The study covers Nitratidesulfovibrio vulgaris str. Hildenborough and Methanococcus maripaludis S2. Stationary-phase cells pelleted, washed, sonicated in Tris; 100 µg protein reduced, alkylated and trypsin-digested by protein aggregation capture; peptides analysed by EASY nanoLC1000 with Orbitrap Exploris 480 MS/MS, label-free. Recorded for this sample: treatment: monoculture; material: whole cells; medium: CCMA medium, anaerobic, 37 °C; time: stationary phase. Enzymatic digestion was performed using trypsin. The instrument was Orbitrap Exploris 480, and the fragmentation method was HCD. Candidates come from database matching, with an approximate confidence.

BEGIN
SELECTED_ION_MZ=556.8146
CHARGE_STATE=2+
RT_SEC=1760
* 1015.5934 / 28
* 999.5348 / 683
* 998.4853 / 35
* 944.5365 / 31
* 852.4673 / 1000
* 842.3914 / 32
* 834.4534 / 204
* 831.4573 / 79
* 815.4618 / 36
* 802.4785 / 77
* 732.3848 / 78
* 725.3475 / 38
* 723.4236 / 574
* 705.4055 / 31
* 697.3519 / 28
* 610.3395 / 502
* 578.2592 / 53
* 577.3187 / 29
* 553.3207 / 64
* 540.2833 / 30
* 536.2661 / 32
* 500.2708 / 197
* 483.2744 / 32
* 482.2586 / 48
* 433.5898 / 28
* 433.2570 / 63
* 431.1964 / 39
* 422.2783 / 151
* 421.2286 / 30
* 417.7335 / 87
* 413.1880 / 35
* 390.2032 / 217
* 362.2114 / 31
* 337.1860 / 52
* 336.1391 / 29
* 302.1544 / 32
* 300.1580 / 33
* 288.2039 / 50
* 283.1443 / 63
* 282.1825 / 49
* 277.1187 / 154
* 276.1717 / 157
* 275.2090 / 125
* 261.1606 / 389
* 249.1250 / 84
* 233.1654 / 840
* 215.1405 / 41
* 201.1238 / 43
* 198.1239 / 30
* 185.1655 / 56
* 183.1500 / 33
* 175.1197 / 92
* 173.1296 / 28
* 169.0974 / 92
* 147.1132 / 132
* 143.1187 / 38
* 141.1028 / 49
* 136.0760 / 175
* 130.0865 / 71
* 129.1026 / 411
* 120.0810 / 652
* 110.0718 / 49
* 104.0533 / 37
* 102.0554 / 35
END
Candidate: IFEIGMFKK (99%)
Mass error: +4.2 ppm
Intensity explained: 79%
Bond coverage: 8 of 8
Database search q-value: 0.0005
Taxon: Methanococcus maripaludis
Precursor neutral mass: 1111.615 Da
Marked peaks: 852.4673 (y7) | 233.1654 (a2) | 999.5348 (y8) | 120.0810 (imm(F)) | 723.4236 (y6) | 610.3395 (y5) | 129.1026 (y1-H2O) | 261.1606 (b2) | 390.2032 (b3) | 834.4534 (y7-H2O) | 500.2708 (y8^2) | 276.1717 (FK internal) | 277.1187 (FE internal) | 422.2783 (y3) | 147.1132 (y1) | 275.2090 (y2) | 417.7335 (y7-H2O^2) | 249.1250 (FE-CO internal) | 130.0865 (y1-NH3) | 553.3207 (y4) | 431.1964 (EIGM internal) | 104.0533 (imm(M)) | 102.0554 (imm(E)) | 300.1580 (EIG internal) | 302.1544 (IGM internal) | 362.2114 (y6^2) | 336.1391 (GMF internal)